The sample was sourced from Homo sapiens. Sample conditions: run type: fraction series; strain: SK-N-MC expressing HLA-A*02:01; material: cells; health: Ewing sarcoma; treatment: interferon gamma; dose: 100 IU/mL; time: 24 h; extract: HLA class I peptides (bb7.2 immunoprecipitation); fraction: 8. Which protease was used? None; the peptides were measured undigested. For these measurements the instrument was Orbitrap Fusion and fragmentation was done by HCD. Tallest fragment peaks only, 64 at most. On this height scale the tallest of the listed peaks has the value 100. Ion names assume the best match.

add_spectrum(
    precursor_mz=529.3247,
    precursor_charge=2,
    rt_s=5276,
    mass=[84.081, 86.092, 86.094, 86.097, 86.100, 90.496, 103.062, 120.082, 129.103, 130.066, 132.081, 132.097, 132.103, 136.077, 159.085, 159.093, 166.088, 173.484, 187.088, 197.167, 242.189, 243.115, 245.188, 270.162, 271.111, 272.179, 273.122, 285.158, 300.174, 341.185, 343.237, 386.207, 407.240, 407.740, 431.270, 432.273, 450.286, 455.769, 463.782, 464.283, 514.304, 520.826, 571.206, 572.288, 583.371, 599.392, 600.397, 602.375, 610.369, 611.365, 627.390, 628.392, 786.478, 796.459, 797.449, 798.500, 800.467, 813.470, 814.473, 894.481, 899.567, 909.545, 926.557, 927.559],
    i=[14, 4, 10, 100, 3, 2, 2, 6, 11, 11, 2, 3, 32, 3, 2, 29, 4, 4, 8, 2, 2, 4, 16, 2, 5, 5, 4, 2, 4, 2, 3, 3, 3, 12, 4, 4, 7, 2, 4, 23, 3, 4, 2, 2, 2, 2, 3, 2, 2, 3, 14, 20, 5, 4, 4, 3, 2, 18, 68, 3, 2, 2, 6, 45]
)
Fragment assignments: 132.103 y1 | 245.188 y2 | 431.270 y3 | 242.189 b2 | 343.237 b3 | 514.304 b5 | 627.390 b6 | 813.470 b7 | 407.240 b7^2+ | 926.557 b8 | 463.782 b8^2+ | 610.369 b6-NH3 | 599.392 a6 | 273.122 int(TNG) | 285.158 int(NGI) | 386.207 int(LTNG) | 84.081 imm(K-NH3) | 86.097 imm(L/I) | 159.093 imm(W)
Possible peptides:
- KLTNGIWIL, 99%
Chemical formula: C51H84N12O12
Matched intensity: 45%
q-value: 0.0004
Protein's organism: Homo sapiens
Precursor neutral mass: 1056.635 Da